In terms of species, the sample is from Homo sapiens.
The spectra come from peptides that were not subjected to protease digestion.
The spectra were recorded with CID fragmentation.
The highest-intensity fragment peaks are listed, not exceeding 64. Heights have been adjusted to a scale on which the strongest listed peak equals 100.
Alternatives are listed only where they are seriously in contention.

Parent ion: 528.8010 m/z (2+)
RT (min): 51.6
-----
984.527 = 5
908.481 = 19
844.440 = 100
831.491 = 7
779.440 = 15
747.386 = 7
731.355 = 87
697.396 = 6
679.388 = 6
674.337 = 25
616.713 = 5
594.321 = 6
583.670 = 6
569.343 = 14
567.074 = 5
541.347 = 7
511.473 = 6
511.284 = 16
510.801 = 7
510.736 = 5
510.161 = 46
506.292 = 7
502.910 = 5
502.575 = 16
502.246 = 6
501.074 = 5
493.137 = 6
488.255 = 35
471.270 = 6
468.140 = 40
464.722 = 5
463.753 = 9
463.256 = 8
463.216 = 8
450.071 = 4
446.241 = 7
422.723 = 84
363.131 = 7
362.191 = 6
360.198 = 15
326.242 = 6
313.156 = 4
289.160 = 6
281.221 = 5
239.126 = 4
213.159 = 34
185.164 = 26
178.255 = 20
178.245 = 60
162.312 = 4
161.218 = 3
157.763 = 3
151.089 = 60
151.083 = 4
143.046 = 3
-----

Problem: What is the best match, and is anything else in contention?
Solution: VLLGWQANR
Match confidence: 0.99

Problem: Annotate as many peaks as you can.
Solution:
* 289.160 = y2
* 360.198 = y3
* 488.255 = y4
* 674.337 = y5
* 731.355 = y6
* 844.440 = y7
* 422.723 = y7 2+
* 213.159 = b2
* 326.242 = b3
* 569.343 = b5
* 697.396 = b6
* 679.388 = b6-H2O
* 185.164 = a2
* 541.347 = a5

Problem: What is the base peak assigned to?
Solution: mz=844.440; ion=y7; description=the last 7 residues (LGWQANR), charge 1+

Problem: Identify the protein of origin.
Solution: Mitoregulin (MTLN, Q8NCU8), residues 21 to 29.

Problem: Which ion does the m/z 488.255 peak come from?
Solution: What appears at m/z 488.255 is y4, namely the last 4 residues (QANR), charge 1+.

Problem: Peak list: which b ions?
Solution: b2, b3, b5 and b6.